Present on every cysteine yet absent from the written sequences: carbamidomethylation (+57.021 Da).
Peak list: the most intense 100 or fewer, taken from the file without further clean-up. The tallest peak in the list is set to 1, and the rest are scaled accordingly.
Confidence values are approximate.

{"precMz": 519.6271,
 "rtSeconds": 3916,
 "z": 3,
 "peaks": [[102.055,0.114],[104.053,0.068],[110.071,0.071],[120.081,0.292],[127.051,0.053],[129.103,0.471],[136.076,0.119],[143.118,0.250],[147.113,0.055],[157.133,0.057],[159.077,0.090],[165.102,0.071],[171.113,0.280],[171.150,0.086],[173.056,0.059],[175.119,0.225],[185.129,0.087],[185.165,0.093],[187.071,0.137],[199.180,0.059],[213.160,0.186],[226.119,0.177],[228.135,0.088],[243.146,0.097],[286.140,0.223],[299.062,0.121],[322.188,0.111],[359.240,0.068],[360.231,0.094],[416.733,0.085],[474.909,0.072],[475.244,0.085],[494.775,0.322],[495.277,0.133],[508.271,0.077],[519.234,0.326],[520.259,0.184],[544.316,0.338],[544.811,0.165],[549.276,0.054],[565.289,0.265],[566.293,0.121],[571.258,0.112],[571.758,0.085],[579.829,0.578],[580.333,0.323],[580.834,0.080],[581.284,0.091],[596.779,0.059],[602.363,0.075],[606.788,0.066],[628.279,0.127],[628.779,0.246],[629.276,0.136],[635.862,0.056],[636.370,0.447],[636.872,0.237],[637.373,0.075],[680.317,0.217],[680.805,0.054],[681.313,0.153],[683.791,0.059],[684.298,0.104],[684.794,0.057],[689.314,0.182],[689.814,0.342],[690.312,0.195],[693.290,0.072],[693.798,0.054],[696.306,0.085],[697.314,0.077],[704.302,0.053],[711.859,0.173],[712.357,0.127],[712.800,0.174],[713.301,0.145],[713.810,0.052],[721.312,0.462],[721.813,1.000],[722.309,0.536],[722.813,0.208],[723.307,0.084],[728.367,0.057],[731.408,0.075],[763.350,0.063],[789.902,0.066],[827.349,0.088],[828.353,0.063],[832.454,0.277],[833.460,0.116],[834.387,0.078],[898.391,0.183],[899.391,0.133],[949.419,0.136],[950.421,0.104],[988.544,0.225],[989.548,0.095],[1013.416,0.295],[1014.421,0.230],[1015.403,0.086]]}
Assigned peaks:
175.119: y1+ +R
359.240: y3+ +LA
602.363: y5+ +KD
731.408: y6+ +E
832.454: y7+ +T
416.733: y7++
988.544: y9+ +GV
494.775: y9++
579.829: y11++ +AV
636.370: y12++ +L
173.056: b2+ +GD
286.140: b3+ +I
228.135: internal AVG
102.055: E immonium
495.277: y9++ 13C
580.333: y11++ 13C
580.834: y11++ 13C2
636.872: y12++ 13C
637.373: y12++ 13C2
833.460: y7+ 13C
989.548: y9+ 13C
Top hit: GDILAVGVTEKDLAR [secure]
Mods: none
Chemical formula: C67H117N19O23
Calculated mass: 1555.8570 Da
Precursor mass error: +1.6 ppm
Intensity explained: 25%
Cleavages seen: 9 of 14
Measured neutral mass: 1555.859 Da
Stretches of unproven order: G1-D2, A5-V6, G7-V8, K11-D12, L13-A14
Probably co-isolated: IGENKDAM[Oxidation]DGWFR, 3+, precursor 518.91. Ions: b2+ 171.113, y2+ 322.188, y3+ 508.271, y4+ 565.289, y5+ 680.317, y6+ 827.349, y7+ 898.391, y8+ 1013.416

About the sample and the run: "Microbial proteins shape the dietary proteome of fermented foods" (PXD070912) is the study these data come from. Bead-beating lysis in 5% SDS, S-Trap digestion with trypsin, 1 µg peptides on 75 cm PepMap C18 nanoLC, 140 min gradient, Orbitrap Exploris 480 DDA top-15. Conditions of this sample: material: tempeh; extract: SDS lysate, S-Trap tryptic peptides. The protease here was trypsin. Recorded with HCD fragmentation (instrument: Orbitrap Exploris 480).